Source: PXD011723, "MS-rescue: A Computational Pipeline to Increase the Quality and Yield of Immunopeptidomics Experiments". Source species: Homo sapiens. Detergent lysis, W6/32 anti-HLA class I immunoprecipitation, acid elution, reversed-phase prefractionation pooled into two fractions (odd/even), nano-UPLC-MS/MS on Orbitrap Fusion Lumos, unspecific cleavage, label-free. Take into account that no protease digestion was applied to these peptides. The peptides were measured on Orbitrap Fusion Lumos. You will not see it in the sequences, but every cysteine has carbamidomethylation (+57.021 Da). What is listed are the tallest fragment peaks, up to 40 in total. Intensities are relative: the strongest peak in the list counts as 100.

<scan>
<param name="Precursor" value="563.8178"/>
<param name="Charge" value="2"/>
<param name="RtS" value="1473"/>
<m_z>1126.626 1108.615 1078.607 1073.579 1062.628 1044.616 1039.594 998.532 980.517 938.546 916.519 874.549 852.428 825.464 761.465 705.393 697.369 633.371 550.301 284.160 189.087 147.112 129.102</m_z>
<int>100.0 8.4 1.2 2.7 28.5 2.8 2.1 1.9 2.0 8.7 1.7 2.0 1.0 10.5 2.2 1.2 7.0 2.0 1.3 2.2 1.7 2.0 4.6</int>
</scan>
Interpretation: STIKFQM[Oxidation]KK (firm)
PTMs: oxidation on M7; Formula: C50H87N13O14S; Calculated mass: 1125.6216 Da; Error: -0.5 ppm; Backbone bonds with an ion: 8 of 8; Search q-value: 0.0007; Protein: Large ribosomal subunit protein uL1 (RPL10A, P62906); Taxon: Homo sapiens; Stretches of unproven order: none
Fragment assignments: 129.102 y1-H2O | 147.112 y1 | 189.087 b2 | 284.160 b3-H2O | 550.301 y4 | 633.371 y5-CH4SO | 697.369 y5 | 705.393 b6 | 761.465 y6-CH4SO | 825.464 y6 | 852.428 b7 | 874.549 y7-CH4SO | 916.519 b8-CH4SO | 938.546 y7 | 980.517 b8 | 1039.594 y8 | 1126.626 precursor